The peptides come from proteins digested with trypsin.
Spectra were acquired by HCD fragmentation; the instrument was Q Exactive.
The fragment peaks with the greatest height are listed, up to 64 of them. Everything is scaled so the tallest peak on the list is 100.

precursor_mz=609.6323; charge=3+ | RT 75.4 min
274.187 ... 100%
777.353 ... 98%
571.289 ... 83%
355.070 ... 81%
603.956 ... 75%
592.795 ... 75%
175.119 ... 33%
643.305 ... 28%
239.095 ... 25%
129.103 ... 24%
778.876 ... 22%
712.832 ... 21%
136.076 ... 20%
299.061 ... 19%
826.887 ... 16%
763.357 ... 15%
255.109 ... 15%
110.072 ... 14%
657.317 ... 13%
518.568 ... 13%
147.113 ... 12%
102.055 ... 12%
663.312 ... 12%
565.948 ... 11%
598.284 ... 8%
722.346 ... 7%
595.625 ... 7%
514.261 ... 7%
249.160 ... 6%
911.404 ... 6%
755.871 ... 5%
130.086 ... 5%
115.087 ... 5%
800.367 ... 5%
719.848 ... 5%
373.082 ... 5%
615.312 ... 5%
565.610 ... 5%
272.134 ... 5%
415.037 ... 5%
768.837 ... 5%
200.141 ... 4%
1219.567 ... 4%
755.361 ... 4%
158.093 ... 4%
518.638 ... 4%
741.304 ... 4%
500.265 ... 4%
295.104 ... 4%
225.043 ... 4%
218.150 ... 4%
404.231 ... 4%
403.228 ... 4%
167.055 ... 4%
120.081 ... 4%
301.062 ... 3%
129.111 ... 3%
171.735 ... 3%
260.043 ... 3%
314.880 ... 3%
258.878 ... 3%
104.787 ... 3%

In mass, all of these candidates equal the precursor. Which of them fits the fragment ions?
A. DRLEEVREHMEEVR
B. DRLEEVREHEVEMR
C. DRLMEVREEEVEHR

(A)
Matching b and y ions: 13 for A, 9 for B and 3 for C.

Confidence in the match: 99%
What each peak is:
- 102.055: immonium E
- 110.072: immonium H
- 158.093: y1-NH3
- 175.119: y1
- 255.109: b2-NH3
- 272.134: b2
- 274.187: y2
- 403.228: y3
- 514.261: b4
- 571.289: y13 3+
- 592.795: y9 2+
- 603.956: parent-NH3 3+
- 615.312: a5
- 643.305: b5
- 657.317: y10 2+
- 663.312: y5
- 712.832: b11 2+
- 768.837: b12-NH3 2+
- 777.353: b12 2+
- 800.367: y6
- 826.887: b13 2+
- 911.404: y7-H2O